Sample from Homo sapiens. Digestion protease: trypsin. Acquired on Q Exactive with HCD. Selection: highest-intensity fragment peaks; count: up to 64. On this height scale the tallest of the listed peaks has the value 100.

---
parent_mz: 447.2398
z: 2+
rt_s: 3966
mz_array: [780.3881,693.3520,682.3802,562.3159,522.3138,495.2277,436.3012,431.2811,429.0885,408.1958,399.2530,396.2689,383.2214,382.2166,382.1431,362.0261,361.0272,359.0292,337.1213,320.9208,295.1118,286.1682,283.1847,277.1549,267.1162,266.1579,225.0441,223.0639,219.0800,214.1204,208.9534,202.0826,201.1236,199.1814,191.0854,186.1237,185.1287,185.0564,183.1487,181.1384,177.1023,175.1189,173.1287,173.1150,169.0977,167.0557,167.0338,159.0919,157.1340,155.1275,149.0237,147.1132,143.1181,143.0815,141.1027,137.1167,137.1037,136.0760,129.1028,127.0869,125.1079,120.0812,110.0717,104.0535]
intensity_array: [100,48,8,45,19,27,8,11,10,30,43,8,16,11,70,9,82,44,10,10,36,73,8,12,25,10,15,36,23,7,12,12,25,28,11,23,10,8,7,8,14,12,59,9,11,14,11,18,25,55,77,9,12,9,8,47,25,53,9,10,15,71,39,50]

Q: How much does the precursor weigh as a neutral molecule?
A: From (m/z − 1.00728) × 2 we get 892.465 Da.

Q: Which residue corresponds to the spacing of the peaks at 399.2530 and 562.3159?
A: The distance between the peaks is 163.0629, which fits the residue mass of tyrosine (Y), 163.0633.

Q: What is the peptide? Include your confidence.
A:
1) LSMYLMK[+8.0142] [secure]

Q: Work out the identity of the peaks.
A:
104.0535,Imm-M
136.0760,Imm-Y
137.1167,y1-18
155.1275,y1
173.1287,a2
201.1236,b2
286.1682,y2
382.1431,internal SMY
399.2530,y3
408.1958,internal MYL
495.2277,b4
562.3159,y4
693.3520,y5
780.3881,y6